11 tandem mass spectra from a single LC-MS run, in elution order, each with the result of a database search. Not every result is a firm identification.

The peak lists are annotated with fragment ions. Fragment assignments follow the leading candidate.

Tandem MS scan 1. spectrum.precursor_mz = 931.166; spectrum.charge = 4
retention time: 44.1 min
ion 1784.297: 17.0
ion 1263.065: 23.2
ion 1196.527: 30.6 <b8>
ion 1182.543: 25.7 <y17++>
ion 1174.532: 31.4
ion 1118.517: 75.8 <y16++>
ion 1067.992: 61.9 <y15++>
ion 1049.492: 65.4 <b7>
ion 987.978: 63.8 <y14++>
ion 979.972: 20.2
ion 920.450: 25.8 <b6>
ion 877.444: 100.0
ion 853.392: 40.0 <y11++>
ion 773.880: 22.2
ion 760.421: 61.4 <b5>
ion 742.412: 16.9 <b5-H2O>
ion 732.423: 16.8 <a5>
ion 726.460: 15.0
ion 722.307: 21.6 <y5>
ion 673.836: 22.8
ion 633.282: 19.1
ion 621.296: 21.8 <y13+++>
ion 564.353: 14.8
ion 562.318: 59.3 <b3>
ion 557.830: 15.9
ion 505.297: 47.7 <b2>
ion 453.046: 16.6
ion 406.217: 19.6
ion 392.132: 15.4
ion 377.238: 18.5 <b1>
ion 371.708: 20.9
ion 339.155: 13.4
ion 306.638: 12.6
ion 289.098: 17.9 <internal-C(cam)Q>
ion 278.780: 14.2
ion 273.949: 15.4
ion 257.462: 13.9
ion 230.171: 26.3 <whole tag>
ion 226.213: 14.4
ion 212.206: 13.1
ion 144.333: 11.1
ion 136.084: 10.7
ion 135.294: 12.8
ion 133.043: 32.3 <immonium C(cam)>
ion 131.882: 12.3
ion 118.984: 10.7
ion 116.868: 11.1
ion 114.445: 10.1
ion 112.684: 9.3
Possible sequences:
  (tmt)-FQGPTC(cam)EM(ox)C(cam)QTC(cam)LGVC(cam)AEHK(tmt)EC(cam)VQC(cam)R as its M+2 isotope 99%
Modifications: a TMT 6/10/11-plex tag on the N-terminus, carbamidomethylation on C6, oxidation on M8, carbamidomethylation on C9, carbamidomethylation on C12, carbamidomethylation on C16, a TMT 6/10/11-plex tag on K20, carbamidomethylation on C22 and carbamidomethylation on C25
Intensity explained: 57%
Bonds covered: 14 of 25
From protein: Integrin beta-1 (ITGB1, P53713)

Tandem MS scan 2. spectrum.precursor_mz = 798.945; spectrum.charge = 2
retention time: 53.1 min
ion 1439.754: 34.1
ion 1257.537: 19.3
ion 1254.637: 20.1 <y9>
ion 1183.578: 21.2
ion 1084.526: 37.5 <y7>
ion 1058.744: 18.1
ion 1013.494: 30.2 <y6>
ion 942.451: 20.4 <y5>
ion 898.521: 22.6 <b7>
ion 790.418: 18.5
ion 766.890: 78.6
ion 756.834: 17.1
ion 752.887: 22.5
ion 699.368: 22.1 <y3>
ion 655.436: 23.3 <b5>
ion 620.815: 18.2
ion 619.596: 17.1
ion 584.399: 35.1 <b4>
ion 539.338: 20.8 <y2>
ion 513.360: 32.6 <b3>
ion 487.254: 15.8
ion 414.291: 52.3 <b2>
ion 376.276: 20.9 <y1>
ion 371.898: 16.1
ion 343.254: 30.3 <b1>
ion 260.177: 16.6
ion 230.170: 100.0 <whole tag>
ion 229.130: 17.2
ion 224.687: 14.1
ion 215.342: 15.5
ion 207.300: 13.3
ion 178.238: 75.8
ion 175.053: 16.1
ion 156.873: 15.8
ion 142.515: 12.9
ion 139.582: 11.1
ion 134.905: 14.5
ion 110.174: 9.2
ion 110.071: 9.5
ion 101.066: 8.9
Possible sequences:
  (tmt)-IAVAAQN(deam)C(cam)YK(tmt) 90%
  (tmt)-IAVAAQ(deam)NC(cam)YK(tmt) 10%
Modifications: a TMT 6/10/11-plex tag on the N-terminus, deamidation on N7, carbamidomethylation on C8 and a TMT 6/10/11-plex tag on K10
Intensity explained: 46%
Bonds covered: 8 of 9
From protein: Triosephosphate isomerase (USP5, A0ABI7XRR2)

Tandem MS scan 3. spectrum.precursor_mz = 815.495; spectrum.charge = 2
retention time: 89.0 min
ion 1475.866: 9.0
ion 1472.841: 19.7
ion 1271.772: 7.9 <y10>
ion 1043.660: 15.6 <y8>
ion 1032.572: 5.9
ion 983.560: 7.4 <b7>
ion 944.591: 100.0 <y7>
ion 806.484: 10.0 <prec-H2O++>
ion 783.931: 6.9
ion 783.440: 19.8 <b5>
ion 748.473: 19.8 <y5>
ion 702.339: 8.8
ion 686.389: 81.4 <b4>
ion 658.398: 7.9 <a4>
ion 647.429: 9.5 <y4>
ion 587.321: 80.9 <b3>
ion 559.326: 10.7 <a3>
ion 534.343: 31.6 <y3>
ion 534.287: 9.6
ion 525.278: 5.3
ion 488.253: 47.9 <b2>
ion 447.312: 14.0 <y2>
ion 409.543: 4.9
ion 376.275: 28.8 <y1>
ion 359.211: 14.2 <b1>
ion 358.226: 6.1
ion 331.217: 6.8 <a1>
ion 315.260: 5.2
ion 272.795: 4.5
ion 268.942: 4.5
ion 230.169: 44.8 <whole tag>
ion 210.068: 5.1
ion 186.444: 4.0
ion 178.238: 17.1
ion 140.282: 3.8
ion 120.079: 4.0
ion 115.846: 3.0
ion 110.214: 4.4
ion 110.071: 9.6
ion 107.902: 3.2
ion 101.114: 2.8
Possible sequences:
  (tmt)-EEVVPVTISAK(tmt) 99%
Modifications: a TMT 6/10/11-plex tag on the N-terminus and a TMT 6/10/11-plex tag on K11
Intensity explained: 79%
Bonds covered: 10 of 10
From protein: Acetyl-CoA acetyltransferase, mitochondrial (ACAT1, A0ABI7XE45)
Cleavage: one end was not made by the enzyme

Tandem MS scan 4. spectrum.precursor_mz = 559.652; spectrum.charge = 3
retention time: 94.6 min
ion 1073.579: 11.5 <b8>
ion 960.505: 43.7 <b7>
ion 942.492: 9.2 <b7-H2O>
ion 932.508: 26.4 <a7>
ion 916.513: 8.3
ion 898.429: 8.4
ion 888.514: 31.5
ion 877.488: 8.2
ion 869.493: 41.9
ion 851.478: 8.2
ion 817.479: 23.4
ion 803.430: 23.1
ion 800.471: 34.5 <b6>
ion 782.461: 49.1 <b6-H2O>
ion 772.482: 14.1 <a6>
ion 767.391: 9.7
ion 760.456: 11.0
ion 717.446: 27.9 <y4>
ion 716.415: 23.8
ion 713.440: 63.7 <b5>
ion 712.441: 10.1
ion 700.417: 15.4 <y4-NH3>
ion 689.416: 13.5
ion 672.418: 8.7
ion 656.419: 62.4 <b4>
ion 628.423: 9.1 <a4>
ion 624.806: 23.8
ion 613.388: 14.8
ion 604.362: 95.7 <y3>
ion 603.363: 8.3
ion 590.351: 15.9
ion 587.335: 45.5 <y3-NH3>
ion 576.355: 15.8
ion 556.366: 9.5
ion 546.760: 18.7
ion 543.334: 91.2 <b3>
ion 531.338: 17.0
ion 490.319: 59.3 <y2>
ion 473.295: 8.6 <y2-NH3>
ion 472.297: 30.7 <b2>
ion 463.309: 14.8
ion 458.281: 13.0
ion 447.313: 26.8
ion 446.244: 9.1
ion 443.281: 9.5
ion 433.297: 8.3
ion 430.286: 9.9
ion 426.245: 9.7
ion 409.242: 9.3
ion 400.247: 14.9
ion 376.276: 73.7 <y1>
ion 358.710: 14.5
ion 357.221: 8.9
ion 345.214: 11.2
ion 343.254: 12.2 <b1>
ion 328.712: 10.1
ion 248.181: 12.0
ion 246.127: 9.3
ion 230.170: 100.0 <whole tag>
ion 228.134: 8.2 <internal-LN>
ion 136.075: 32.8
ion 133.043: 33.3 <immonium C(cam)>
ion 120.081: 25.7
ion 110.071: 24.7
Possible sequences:
  (tmt)-LEALGSC(cam)LNNK(tmt) 99%
Modifications: a TMT 6/10/11-plex tag on the N-terminus, carbamidomethylation on C7 and a TMT 6/10/11-plex tag on K11
Intensity explained: 60%
Bonds covered: 10 of 10
Cleavage: one end was not made by the enzyme

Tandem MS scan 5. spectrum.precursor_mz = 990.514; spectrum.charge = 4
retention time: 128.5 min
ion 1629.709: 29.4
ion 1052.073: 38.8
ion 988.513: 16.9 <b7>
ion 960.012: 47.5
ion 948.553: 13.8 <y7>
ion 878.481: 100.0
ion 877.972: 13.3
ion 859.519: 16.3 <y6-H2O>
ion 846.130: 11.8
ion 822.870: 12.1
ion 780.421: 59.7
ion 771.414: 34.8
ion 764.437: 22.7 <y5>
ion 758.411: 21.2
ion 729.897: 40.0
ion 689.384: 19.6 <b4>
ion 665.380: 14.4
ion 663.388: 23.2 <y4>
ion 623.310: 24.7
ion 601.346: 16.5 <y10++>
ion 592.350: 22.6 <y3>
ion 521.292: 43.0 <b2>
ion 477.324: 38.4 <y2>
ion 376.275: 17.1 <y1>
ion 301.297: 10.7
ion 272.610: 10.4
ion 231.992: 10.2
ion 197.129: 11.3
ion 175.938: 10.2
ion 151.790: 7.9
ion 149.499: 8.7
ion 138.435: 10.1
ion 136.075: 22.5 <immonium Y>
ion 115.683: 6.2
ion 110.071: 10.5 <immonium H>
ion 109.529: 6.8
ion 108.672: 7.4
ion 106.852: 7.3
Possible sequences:
  (tmt)-QYPANQGQEVEYLVTGTHPYPPGPGVALTADTK(tmt) as its M+2 isotope 75%
  (tmt)-QYPANQGQ(deam)EVEYLVTGTHPYPPGPGVALTADTK(tmt) as its M+1 isotope 5%
From protein: Pleiotropic regulator 1 (PLRG1, A0ABI7Z1P8)

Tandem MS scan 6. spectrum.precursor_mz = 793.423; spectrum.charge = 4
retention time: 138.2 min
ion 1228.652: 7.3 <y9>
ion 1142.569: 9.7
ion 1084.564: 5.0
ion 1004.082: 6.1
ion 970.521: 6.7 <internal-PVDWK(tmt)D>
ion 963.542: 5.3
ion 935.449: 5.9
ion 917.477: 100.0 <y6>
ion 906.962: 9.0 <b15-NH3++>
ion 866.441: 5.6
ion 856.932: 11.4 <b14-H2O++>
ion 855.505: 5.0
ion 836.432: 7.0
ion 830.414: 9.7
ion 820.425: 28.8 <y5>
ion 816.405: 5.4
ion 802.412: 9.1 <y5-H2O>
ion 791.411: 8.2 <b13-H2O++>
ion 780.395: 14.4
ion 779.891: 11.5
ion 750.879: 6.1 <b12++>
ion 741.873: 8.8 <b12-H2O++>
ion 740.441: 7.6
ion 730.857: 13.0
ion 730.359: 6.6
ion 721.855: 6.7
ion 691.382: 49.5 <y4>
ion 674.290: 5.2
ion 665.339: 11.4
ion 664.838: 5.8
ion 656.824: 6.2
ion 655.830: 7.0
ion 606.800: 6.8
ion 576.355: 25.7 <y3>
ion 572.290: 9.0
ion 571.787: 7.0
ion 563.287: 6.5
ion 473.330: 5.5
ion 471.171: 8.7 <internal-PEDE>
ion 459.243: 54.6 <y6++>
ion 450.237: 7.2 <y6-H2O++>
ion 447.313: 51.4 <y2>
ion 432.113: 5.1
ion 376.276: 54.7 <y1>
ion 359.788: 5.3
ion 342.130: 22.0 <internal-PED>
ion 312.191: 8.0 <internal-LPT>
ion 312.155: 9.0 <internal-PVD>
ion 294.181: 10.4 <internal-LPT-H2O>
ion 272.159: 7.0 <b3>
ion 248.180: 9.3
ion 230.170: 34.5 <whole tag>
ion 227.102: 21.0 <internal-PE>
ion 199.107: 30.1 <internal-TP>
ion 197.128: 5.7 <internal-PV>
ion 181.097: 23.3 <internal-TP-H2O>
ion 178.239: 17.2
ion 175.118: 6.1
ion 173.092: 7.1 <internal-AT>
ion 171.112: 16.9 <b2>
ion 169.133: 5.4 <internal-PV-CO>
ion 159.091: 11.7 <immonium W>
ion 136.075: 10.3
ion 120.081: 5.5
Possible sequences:
  VATPVDWK(tmt)DGDSVMVLPTIPEDEAK(tmt) 90%
Modifications: a TMT 6/10/11-plex tag on K8 and a TMT 6/10/11-plex tag on K25
Intensity explained: 72%
Bonds covered: 10 of 24
From protein: Peroxiredoxin-6 (PRDX6, A0ABI7WE97)

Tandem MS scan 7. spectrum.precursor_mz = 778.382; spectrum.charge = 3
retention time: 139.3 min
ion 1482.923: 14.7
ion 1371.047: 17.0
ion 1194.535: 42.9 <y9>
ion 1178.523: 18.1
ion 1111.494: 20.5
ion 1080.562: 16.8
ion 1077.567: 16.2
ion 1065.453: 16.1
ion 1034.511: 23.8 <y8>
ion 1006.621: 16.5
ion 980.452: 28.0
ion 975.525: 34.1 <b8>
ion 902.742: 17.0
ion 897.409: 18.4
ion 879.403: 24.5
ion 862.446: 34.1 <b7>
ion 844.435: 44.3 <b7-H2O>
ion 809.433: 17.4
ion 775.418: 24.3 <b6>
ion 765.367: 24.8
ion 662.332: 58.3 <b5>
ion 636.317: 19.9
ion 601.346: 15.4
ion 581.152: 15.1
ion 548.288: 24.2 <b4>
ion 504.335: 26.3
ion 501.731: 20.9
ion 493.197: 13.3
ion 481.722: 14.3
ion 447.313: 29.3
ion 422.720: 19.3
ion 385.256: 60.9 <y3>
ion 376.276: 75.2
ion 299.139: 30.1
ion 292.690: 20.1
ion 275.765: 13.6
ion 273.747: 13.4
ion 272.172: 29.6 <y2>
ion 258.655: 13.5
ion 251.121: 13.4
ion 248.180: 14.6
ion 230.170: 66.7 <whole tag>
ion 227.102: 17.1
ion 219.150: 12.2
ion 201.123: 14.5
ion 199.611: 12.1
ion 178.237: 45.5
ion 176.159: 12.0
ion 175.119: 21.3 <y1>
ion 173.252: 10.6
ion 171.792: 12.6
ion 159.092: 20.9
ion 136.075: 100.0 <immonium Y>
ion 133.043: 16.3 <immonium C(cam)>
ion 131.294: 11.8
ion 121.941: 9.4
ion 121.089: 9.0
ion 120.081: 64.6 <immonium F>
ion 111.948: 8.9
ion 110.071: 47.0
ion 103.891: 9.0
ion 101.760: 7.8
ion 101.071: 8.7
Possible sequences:
  (tmt)-SSSGNISLYC(cam)C(cam)NLFDLPR as its M+1 isotope 99%
Modifications: a TMT 6/10/11-plex tag on the N-terminus, carbamidomethylation on C10 and carbamidomethylation on C11
Intensity explained: 42%
Bonds covered: 10 of 17
From protein: Thiopurine S-methyltransferase (TPMT, Q6EIC1)

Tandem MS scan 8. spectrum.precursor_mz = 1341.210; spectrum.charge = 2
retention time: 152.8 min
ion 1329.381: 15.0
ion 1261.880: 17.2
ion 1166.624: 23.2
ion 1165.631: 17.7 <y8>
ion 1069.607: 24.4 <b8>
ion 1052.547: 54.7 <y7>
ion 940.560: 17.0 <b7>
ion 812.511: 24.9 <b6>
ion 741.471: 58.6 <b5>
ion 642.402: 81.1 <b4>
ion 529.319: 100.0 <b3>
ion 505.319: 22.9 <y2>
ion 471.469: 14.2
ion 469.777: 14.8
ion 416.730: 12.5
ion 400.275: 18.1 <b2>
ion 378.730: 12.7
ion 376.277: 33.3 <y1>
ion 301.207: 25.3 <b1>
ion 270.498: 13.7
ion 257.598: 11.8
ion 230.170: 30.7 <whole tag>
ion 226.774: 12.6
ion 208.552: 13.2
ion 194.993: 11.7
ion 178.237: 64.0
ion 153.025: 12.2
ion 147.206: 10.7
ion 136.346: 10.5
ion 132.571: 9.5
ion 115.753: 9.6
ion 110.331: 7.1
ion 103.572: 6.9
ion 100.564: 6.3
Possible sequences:
  (tmt)-AVEIVAQEMVTDLPSSFEEK(tmt) as its M+1 isotope 99%
Modifications: a TMT 6/10/11-plex tag on the N-terminus and a TMT 6/10/11-plex tag on K20
Intensity explained: 62%
Bonds covered: 12 of 19
From protein: Sterol carrier protein 2 (SCP2, A0ABI7ZBT2)

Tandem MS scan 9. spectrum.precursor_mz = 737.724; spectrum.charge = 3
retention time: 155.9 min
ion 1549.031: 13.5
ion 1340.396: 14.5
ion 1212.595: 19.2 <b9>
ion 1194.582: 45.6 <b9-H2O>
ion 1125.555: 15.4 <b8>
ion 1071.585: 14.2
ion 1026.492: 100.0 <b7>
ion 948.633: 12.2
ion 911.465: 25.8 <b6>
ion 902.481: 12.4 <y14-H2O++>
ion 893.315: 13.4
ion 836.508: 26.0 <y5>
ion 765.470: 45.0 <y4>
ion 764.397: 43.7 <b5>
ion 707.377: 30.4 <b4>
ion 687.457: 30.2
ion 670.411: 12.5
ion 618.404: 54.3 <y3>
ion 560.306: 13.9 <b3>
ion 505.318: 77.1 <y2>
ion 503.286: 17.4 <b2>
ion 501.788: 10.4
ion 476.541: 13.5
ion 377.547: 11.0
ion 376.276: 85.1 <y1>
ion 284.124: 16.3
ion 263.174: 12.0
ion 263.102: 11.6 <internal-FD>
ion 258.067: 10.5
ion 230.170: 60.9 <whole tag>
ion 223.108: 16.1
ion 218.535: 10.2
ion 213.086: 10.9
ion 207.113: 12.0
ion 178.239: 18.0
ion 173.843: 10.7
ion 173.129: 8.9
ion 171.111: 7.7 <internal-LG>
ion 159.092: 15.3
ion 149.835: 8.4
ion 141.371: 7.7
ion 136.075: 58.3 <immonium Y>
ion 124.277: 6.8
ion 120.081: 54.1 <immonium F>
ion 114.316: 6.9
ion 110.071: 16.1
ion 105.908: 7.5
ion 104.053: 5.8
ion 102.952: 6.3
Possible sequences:
  (tmt)-C(cam)LGFGFDVSYAFLEK(tmt) 99%
Modifications: a TMT 6/10/11-plex tag on the N-terminus, carbamidomethylation on C1 and a TMT 6/10/11-plex tag on K15
Intensity explained: 70%
Bonds covered: 13 of 14
Cleavage: one end was not made by the enzyme

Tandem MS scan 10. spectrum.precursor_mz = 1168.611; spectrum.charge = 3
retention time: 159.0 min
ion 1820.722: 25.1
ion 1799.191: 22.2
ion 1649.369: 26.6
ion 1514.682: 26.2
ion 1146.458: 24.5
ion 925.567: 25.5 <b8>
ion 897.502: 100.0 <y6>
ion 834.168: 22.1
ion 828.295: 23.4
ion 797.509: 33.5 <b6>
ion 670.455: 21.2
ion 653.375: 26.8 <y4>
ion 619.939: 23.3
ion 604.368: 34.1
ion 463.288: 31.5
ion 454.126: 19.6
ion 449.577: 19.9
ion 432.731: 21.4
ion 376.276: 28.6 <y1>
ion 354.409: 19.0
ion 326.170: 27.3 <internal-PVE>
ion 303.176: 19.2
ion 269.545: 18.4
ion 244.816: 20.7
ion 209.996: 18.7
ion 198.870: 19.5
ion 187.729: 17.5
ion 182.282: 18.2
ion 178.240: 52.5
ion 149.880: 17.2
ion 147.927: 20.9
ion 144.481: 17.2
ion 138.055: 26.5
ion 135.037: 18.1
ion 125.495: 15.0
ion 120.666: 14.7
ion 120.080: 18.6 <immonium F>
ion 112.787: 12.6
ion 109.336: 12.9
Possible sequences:
  (tmt)-VVAGLQAGMC(cam)FINNYNVSPVELPFGGYK(tmt) as its M+1 isotope 30%
  (tmt)-VVAGLQAGMC(cam)FINNYN(deam)VSPVELPFGGYK(tmt) 10%
  (tmt)-VVAGLQAGMC(cam)FIN(deam)NYNVSPVELPFGGYK(tmt) 10%
  (tmt)-VVAGLQAGMC(cam)FINN(deam)YNVSPVELPFGGYK(tmt) 10%

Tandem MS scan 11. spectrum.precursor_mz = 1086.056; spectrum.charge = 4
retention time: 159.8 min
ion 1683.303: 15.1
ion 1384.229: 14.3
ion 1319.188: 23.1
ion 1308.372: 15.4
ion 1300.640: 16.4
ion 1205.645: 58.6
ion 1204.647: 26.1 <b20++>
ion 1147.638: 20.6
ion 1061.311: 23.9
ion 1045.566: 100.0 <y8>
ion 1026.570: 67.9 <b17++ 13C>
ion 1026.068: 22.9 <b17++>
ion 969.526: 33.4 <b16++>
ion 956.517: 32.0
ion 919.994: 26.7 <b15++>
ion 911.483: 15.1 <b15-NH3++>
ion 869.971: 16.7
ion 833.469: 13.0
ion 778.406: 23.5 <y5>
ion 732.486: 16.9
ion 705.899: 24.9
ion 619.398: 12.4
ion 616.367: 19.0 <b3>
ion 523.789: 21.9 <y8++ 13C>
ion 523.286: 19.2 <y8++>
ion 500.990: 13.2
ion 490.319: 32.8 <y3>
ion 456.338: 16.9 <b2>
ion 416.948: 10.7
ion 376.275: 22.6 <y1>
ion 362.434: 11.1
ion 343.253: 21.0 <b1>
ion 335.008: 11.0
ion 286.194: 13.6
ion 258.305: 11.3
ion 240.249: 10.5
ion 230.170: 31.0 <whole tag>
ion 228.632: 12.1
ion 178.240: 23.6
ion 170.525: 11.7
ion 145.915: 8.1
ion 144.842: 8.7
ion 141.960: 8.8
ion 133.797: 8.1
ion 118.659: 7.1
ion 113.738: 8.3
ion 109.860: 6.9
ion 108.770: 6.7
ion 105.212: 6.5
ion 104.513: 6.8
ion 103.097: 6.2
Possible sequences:
  (tmt)-ILC(cam)PGGEGFRPNPITVILEDIDEC(cam)QELPGLC(cam)QGGK(tmt) as its M+1 isotope 60%
  (tmt)-ILC(cam)PGGEGFRPNPITVILEDIDEC(cam)Q(deam)ELPGLC(cam)QGGK(tmt) 10%

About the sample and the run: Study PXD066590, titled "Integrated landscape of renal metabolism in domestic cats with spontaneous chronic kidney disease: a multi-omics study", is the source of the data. The biological material was derived from Felis catus. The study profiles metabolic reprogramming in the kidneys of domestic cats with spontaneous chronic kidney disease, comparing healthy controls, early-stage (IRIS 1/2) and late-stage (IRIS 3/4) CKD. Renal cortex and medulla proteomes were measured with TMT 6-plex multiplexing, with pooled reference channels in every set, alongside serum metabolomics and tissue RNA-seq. The sample: material: kidney medulla. The proteins were cleaved with trypsin. Data acquired on Orbitrap Fusion Lumos.